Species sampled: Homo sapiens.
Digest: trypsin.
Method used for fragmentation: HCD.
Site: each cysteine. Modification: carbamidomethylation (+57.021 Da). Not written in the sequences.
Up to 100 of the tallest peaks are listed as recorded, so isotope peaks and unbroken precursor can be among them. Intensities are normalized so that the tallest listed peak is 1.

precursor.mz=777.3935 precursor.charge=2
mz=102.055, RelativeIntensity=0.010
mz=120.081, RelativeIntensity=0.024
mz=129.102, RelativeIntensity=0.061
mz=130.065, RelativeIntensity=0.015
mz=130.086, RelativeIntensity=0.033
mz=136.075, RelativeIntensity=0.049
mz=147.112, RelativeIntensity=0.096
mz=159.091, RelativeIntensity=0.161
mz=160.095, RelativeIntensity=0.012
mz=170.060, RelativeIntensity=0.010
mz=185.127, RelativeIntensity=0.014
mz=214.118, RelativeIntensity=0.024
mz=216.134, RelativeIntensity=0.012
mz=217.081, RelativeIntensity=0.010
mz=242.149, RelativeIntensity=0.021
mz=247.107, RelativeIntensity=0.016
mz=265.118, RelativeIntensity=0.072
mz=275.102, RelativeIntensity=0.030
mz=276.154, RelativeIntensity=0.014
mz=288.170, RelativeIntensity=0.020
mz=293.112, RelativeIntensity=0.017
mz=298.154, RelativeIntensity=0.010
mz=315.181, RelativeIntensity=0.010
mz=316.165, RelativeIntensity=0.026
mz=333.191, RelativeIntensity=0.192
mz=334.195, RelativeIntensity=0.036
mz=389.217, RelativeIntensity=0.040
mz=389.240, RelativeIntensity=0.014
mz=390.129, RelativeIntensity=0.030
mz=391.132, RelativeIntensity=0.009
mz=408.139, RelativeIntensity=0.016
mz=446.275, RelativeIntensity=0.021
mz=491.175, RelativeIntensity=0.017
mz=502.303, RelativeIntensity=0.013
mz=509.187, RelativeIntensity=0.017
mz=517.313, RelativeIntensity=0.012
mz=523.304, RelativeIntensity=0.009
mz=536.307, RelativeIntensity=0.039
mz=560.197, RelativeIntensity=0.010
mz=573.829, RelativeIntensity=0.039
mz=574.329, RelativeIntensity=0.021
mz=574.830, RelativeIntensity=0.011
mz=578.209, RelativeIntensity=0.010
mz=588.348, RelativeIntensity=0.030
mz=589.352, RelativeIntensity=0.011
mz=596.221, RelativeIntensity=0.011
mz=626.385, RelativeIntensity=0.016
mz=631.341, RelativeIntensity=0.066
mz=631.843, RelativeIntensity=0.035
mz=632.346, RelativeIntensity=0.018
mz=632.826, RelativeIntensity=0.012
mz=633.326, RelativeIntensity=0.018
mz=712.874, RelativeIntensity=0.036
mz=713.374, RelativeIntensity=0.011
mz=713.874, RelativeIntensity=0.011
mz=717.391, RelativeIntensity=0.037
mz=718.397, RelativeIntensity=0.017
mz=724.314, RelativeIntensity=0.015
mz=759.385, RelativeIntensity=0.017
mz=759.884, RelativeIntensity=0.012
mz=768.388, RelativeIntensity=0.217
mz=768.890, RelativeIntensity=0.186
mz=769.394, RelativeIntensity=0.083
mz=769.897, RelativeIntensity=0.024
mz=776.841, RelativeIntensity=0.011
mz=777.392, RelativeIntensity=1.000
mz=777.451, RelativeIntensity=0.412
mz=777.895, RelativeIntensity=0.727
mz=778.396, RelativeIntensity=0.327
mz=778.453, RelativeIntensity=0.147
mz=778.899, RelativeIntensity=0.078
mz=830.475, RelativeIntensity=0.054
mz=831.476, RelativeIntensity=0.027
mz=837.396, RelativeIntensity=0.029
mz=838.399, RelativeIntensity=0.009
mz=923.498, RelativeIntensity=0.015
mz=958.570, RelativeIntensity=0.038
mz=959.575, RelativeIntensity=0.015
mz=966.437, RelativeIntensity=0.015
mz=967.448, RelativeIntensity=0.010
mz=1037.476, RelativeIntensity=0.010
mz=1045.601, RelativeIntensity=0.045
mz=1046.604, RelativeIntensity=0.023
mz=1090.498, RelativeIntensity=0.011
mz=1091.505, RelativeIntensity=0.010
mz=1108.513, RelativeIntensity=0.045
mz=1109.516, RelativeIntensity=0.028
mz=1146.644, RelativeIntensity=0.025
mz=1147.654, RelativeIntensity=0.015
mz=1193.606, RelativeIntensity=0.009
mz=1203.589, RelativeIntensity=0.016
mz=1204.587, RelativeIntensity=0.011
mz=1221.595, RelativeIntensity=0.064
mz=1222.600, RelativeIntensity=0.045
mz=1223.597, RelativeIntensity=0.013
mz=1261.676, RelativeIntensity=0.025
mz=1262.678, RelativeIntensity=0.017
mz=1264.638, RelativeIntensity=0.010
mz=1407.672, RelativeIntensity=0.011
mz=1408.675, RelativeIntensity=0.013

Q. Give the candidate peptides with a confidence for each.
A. EYDTSKIEAAIWK, 99%

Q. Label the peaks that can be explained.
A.
777.392	p^2
777.895	p^2 M+1
778.396	p^2 M+2
768.388	p-H2O^2
333.191	y2
768.890	p-H2O^2 M+1
159.091	W immonium
147.112	y1
769.394	p-H2O^2 M+2
778.899	p^2 M+3
265.118	a2
631.341	y11^2
1221.595	b11
129.102	y1-H2O
830.475	y7
136.075	Y immonium
1222.600	b11 M+1
1045.601	y9
1108.513	b10
573.829	y10^2
958.570	y8
717.391	y6
712.874	y12^2
334.195	y2 M+1
631.843	y11^2 M+1
130.086	y1-NH3
588.348	y5
390.129	b3-H2O
275.102	b2-H2O
837.396	b7
1109.516	b10 M+1
831.476	y7 M+1
316.165	y2-NH3
1261.676	y11
1146.644	y10
769.897	p-H2O^2 M+3
1046.604	y9 M+1
446.275	y3
574.329	y10^2 M+1
632.346	y11^2 M+2
491.175	b4-H2O
718.397	y6 M+1
509.187	b4
1262.678	y11 M+1
293.112	b2
408.139	b3
1203.589	b11-H2O
1147.654	y10 M+1
966.437	b8
959.575	y8 M+1
724.314	b6
185.127	internal AI
1408.675	b12 M+1
1223.597	b11 M+2
517.313	y4
160.095	W immonium M+1
216.134	internal SK
1204.587	b11-H2O M+1
596.221	b5
713.874	y12^2 M+2
589.352	y5 M+1
1407.672	b12
713.374	y12^2 M+1
1090.498	b10-H2O
574.830	y10^2 M+2
1037.476	b9
315.181	y2-H2O
1091.505	b10-H2O M+1
578.209	b5-H2O
217.081	internal DT
102.055	a1
967.448	b8 M+1
523.304	y9^2
1193.606	a11
391.132	b3-H2O M+1
838.399	b7 M+1

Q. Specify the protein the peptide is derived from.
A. Large ribosomal subunit protein bL19m (MRPL19, P49406), residues 272 to 284.

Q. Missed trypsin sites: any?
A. Missed cleavages: 1; C-terminal to K6.

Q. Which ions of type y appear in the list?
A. y1, y2, y3, y4, y5, y6, y7, y8, y9, y10, y11 and y12.

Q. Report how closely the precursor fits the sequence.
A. The m/z should be 777.3959 in theory, so the error is -3.1 ppm.